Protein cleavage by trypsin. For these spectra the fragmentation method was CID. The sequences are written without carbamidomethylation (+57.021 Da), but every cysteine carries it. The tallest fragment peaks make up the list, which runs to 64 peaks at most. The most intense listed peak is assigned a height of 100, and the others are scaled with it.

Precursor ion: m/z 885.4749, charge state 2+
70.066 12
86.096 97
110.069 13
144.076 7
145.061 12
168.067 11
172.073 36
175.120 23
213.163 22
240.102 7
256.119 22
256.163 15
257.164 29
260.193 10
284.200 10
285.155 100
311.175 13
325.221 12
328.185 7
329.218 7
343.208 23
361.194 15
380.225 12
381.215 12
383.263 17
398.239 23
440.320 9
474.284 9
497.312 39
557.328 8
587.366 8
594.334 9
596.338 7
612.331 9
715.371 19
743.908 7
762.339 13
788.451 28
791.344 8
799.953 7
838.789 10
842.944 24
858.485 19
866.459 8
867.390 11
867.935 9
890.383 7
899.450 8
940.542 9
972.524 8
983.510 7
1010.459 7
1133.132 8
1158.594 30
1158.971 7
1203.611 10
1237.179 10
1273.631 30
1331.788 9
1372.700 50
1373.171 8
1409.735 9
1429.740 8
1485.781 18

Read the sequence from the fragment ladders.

Precursor: m/z 885.4749; charge: 2+; neutral mass: 1768.935 Da.

y ions read from the C-terminal end; the starting point is water plus a proton (19.018):
y1 175.120: +156.102 = R
y2 361.194: +186.074 = W
y3 474.284: +113.090 = L/I
y4 587.366: +113.082 = L/I
y(n) 858.485: +271.119 = a gap consistent with D + R
y(n) 972.524: +114.039 = N
y(n) 1158.594: +186.070 = W
y(n) 1273.631: +115.037 = D
y(n) 1372.700: +99.069 = V
y(n) 1485.781: +113.081 = L/I
Going from the last y ion to the whole peptide (MH+): 284.16 = a gap consistent with Q + R

Series: b; read from: N-terminus; start: a proton (1.007):
b2 172.073: +171.066 = a gap consistent with G + N
b3 285.155: +113.082 = L/I
b4 398.239: +113.084 = L/I
b5 497.312: +99.073 = V
b6 612.331: +115.019 = D
b(n) 983.510: +371.179 = unidentified residues

The complement of y 858.485 lies 71.05 from b 983.510: A
The complement of y 587.366 lies 200.07 from b 983.510: a gap consistent with A + E

These steps get as far as {171.066}LLVDWNA{200.07}LLWR, leaving the gaps open. L stands for leucine or isoleucine, which have the same mass.

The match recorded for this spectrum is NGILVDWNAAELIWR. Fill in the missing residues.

NG accounts for the 171.066 gap (calc. 171.064).
AE accounts for the 200.07 gap (calc. 200.080).
Calculated mass 1768.926 Da; observed 1768.935 Da.

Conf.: near certain
What each peak is: 285.16 -> b3, 86.10 -> imm(L/I), 1372.70 -> y11, 497.31 -> b5, 172.07 -> b2, 1273.63 -> y10, 1158.59 -> y9, 257.16 -> a3, 398.24 -> b4, 175.12 -> y1, 858.49 -> y7, 1485.78 -> y12, 383.26 -> int(GILV), 361.19 -> y2, 380.23 -> b4-H2O, 381.22 -> b4-NH3, 612.33 -> b6, 594.33 -> b6-H2O, 474.28 -> y3, 1409.74 -> b13, 972.52 -> y8, 587.37 -> y4, 799.95 -> y13²⁺, 328.19 -> int(LVD), 144.08 -> a2, 983.51 -> b9